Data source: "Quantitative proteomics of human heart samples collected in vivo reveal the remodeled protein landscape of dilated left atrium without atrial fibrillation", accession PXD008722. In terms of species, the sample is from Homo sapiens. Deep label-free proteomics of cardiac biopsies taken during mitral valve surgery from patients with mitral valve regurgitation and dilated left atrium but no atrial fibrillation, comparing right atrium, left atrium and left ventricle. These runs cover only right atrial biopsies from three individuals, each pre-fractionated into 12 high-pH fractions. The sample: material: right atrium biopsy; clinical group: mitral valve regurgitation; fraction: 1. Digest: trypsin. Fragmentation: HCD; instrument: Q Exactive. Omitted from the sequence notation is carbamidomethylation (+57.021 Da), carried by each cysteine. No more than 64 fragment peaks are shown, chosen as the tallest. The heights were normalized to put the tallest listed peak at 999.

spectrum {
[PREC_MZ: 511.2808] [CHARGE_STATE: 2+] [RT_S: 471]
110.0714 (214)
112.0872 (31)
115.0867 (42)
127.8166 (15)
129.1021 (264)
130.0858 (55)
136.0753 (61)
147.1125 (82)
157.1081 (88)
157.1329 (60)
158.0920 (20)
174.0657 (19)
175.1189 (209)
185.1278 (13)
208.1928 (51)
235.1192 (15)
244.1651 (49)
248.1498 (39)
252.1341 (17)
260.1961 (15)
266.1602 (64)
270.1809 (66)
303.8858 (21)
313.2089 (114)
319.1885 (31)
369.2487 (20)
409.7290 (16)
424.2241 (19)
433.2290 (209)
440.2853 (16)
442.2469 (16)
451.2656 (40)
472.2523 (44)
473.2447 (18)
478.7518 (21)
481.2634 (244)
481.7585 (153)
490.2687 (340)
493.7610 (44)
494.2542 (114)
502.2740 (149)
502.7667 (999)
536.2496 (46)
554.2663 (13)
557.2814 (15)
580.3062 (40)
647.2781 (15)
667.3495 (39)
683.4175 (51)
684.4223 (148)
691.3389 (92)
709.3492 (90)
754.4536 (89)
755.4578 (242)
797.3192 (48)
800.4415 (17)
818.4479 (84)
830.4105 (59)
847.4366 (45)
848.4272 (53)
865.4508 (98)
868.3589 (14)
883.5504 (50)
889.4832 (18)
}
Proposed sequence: RREELYR
Est. probability: 98%
Modified residues: none
Formula: C43H72N16O13
Explained intensity: 45%
Bonds covered: 5 of 6
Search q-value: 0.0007
Source protein: Nuclear receptor coactivator 5 (NCOA5, Q9HCD5)
Species: Homo sapiens
Order not fixed by the main ion series: L5-Y6
Annotation: 112.09 -> imm(R-NH3), 136.08 -> imm(Y), 157.11 -> y1-H2O, 158.09 -> y1-NH3, 175.12 -> y1, 313.21 -> b2, 424.22 -> b6(2+), 433.23 -> y6(2+), 442.25 -> b3, 451.27 -> y3, 502.27 -> p-H2O(2+), 502.77 -> p-NH3(2+), 554.27 -> b4-NH3, 580.31 -> y4, 667.35 -> b5-NH3, 691.34 -> y5-H2O, 709.35 -> y5, 830.41 -> b6-NH3, 847.44 -> b6, 848.43 -> y6-NH3, 865.45 -> y6